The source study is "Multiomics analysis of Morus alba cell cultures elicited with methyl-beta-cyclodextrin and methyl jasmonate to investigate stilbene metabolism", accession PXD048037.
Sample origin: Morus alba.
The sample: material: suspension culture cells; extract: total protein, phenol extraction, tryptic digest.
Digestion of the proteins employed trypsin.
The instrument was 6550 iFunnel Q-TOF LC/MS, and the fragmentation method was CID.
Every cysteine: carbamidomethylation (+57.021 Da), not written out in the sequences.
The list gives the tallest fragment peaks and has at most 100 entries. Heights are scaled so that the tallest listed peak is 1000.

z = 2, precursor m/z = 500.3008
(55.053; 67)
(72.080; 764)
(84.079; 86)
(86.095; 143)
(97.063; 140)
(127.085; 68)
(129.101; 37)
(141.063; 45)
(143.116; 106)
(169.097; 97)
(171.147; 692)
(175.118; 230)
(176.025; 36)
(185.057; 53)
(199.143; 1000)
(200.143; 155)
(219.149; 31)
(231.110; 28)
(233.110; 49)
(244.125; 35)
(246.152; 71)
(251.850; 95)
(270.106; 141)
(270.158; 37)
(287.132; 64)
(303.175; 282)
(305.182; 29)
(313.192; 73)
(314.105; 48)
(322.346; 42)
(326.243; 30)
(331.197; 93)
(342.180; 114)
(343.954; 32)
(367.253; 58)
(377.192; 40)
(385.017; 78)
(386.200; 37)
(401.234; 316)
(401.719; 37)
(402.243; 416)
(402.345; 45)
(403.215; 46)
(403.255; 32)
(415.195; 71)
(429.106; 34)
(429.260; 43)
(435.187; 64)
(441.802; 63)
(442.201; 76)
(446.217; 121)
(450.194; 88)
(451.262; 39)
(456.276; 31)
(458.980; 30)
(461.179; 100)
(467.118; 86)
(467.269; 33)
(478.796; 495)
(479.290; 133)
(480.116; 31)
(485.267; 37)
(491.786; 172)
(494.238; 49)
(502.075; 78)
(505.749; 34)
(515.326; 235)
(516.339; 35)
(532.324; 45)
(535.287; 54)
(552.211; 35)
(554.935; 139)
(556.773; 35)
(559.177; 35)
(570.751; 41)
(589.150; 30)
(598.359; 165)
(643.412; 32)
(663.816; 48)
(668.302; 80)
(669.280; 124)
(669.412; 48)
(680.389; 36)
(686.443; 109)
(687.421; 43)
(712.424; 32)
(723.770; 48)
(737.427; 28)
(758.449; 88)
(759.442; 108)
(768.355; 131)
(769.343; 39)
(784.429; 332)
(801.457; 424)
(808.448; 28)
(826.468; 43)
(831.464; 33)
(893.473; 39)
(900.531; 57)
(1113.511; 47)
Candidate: VVDK(+43.01)LVGAR
ID confidence: probable, 85%
Modified residues: carbamylation on K4; Chemical formula: C43H78N14O13; Calculated mass: 998.5873 Da; Intensity explained: 53%; Bonds covered: 8 of 8; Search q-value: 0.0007; Protein match: Thioredoxin H-type 1 (L484_021898, W9S3Z3); Residues: 151-159; Order not shown by the fragments: none
Marked peaks: immonium V at 72.080; immonium L/I at 86.095; a2 at 171.147; y1 at 175.118; b2 at 199.143; y2 at 246.152; int(DK(+43.01)) at 287.132; y3 at 303.175; int(VDK(+43.01)) at 386.200; y7++ at 401.234; y4 at 402.243; b4-H2O at 467.269; b4 at 485.267; precursor-NH3++ at 491.786; y5 at 515.326; b5 at 598.359; y6-NH3 at 669.412; b6-NH3 at 680.389; y6 at 686.443; b7-NH3 at 737.427; y7-NH3 at 784.429; y7 at 801.457; b8-NH3 at 808.448; y8 at 900.531